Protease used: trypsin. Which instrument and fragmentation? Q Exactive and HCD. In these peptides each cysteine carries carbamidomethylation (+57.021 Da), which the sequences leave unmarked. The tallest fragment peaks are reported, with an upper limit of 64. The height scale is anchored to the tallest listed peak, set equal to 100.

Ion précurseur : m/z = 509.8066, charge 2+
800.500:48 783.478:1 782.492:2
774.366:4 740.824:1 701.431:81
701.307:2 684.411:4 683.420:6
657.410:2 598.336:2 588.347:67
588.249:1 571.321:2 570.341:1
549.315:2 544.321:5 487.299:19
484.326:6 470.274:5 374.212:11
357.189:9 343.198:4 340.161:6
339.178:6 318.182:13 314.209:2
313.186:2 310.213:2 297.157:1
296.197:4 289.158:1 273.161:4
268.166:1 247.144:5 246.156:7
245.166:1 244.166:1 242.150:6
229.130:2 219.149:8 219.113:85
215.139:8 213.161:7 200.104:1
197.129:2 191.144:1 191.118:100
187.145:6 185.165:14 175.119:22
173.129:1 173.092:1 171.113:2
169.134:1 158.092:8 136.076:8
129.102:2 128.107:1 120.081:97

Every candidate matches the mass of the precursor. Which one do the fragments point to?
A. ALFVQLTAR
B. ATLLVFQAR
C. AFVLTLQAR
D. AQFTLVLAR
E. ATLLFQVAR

Final answer: C, AFVLTLQAR. Matched b and y ion counts: 3 for A, 4 for B, 9 for C, 3 for D and 3 for E.

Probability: 99%
Annotation:
immonium F	120.081
y1-NH3	158.092
y1	175.119
internal VL-CO	185.165
internal LT-CO	187.145
a2	191.118
internal LT-H2O	197.129
internal QA	200.104
internal VL	213.161
internal LT	215.139
b2	219.113
internal FV-CO	219.149
y2-NH3	229.130
internal LQ	242.150
y2	246.156
internal FV	247.144
internal VLT-H2O	296.197
internal LQA	313.186
internal VLT	314.209
b3	318.182
internal TLQ	343.198
y3-NH3	357.189
y3	374.212
y4-NH3	470.274
y4	487.299
y5-H2O	570.341
y5-NH3	571.321
y5	588.347
y6-H2O	683.420
y6-NH3	684.411
y6	701.431
y7-H2O	782.492
y7-NH3	783.478
y7	800.500